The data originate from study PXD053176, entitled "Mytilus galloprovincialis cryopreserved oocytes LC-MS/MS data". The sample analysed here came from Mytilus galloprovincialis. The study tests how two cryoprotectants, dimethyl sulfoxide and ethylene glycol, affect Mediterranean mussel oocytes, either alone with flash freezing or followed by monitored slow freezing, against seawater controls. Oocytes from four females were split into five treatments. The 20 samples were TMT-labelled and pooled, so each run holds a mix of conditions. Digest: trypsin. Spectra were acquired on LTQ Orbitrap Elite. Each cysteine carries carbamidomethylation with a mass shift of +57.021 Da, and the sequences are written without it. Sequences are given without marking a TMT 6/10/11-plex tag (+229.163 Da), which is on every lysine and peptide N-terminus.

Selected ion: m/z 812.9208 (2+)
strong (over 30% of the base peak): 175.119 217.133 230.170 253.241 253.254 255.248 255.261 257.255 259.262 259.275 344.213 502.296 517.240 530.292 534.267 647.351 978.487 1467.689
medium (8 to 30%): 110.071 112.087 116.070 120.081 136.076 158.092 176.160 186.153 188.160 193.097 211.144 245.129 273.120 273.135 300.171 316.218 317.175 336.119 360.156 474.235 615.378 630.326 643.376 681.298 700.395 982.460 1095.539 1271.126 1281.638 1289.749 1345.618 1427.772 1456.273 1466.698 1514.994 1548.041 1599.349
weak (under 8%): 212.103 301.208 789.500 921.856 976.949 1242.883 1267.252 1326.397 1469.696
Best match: NWLGYDLPFDR
Confidence in the match: 99%
Modifications: only the fixed ones
Elemental formula: C74[13C]4H110N17[15N]O20
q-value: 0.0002
Protein's organism: Mytilus galloprovincialis
Neutral mass: 1623.827 Da
Annotation:
* 175.119 = y1
* 534.267 = y4
* 647.351 = y5
* 982.460 = y8
* 1095.539 = y9
* 344.213 = b1
* 530.292 = b2
* 643.376 = b3
* 700.395 = b4
* 978.487 = b6
* 158.092 = y1-NH3
* 273.120 = y2-NH3
* 517.240 = y4-NH3
* 630.326 = y5-NH3
* 316.218 = a1
* 502.296 = a2
* 615.378 = a3
* 211.144 = int LP
* 217.133 = int PF-CO
* 245.129 = int PF
* 300.171 = int WL
* 336.119 = int GYD
* 360.156 = int PFD
* 112.087 = immonium R-NH3
* 120.081 = immonium F
* 136.076 = immonium Y
* 230.170 = tag ion